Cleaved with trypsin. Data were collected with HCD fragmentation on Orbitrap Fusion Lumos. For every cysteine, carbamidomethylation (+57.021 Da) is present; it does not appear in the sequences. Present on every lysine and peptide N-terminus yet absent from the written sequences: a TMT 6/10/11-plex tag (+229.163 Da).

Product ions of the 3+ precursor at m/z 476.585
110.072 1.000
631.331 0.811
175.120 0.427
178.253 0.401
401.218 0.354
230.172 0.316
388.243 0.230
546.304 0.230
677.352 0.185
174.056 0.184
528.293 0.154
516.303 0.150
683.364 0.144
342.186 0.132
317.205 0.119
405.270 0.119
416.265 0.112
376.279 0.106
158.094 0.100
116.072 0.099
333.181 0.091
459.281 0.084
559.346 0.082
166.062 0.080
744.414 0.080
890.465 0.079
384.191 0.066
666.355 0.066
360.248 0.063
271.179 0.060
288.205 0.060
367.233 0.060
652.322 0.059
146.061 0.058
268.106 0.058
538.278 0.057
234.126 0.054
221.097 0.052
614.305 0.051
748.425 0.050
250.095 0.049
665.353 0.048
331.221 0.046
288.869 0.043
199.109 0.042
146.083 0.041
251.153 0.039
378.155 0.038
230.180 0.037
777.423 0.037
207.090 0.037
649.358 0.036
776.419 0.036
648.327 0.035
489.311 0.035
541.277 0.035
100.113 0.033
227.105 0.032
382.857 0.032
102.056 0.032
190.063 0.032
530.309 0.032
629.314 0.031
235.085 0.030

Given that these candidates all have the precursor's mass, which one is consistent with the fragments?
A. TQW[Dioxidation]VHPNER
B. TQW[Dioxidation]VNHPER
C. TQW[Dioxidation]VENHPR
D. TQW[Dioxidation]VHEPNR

B, i.e. TQW[Dioxidation]VNHPER. Tally of matched b and y ions: 6 for A, 9 for B, 6 for C and 6 for D.

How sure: 90%
Annotated peaks: 102.06 [imm. E]; 110.07 [imm. H]; 158.09 [y1-NH3]; 175.12 [y1]; 230.17 [intact tag]; 331.22 [b1]; 384.19 [y3-NH3]; 401.22 [y3]; 459.28 [b2]; 538.28 [y4]; 649.36 [a3]; 652.32 [y5]; 677.35 [b3]; 748.43 [a4]; 776.42 [b4]; 890.47 [b5]